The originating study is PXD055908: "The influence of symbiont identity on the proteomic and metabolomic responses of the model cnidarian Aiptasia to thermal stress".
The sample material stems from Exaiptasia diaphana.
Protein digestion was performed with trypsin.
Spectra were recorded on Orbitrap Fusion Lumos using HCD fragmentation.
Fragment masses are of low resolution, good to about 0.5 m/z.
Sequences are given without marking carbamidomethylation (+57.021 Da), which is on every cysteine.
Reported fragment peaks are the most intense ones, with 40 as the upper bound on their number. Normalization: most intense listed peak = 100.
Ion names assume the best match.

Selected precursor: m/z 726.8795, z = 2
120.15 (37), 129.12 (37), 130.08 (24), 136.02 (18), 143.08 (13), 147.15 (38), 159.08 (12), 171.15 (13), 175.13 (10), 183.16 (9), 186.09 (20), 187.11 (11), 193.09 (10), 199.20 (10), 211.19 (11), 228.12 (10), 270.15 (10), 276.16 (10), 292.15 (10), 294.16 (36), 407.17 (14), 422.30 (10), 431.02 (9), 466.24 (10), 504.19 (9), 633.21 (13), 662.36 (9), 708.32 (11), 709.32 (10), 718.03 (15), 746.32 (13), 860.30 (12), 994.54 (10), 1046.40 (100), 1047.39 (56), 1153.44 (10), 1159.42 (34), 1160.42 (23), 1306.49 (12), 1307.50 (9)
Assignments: 120.15 Imm-F | 129.12 y1-18 | 147.15 y1 | 228.12 b2 | 276.16 y2-18 | 294.16 y2 | 407.17 y3 | 466.24 b8(2+) or y8-18(2+) | 504.19 b4 | 633.21 b5 | 718.03 precursor-18(2+) | 746.32 b6 | 860.30 b7 | 1046.40 b9 | 1047.39 b9+i | 1159.42 b10 | 1160.42 b10+i | 1306.49 b11 | 1307.50 b11+i
Peptide matches:
#1 ARFEELNADLFK: 99%
Modifications: none
Calculated mass: 1451.7409 Da
Precursor error: +2.5 ppm
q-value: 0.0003
Organism: Exaiptasia diaphana
Observed mass: 1451.744 Da
Residues whose order the peaks leave open: A1-R2, F3-E4, A8-D9